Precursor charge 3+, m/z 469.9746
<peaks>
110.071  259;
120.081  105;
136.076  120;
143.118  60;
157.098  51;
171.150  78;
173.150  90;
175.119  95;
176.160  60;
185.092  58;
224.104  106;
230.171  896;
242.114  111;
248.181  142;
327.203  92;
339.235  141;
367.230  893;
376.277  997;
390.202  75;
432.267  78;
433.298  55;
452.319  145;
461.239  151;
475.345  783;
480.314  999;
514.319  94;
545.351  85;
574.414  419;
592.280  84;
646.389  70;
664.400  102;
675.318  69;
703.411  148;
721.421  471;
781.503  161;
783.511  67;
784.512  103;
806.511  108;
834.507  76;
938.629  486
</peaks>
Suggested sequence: [TMT6plex]-HIPSGIVVK[TMT6plex] - firm, 99%
Mods: a TMT 6/10/11-plex tag on the N-terminus and a TMT 6/10/11-plex tag on K9
Elemental formula: C60[13C]8H116N14[15N]2O15
Mass error: +0.3 ppm
Bonds covered: 7 of 8
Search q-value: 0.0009
Protein match: Mitochondrial translation release factor in rescue (MTRFR, Q9H3J6)
Species: Homo sapiens
Precursor neutral mass: 1406.902 Da
Order not shown by the fragments: P3-S4
Fragment ions: 376.28 [y1], 475.35 [y2], 574.41 [y3], 367.23 [b1], 480.31 [b2], 664.40 [b4], 721.42 [b5], 834.51 [b6], 646.39 [b4-H2O], 703.41 [b5-H2O], 339.24 [a1], 452.32 [a2], 806.51 [a6], 157.10 [internal PS-CO], 185.09 [internal PS], 224.10 [internal PSG-H2O], 242.11 [internal PSG], 110.07 [Imm-H], 230.17 [tag ion]

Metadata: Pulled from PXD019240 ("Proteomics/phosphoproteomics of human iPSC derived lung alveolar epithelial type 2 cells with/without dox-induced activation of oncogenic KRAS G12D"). This sample is of Homo sapiens origin. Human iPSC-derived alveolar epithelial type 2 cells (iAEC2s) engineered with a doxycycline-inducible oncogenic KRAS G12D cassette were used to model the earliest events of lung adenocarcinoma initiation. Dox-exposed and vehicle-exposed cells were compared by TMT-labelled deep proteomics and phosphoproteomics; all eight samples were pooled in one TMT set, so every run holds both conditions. Peptides were produced with trypsin as the protease. Analysis was carried out on Q Exactive HF-X. Note that fragments of known charge are reported as if singly charged.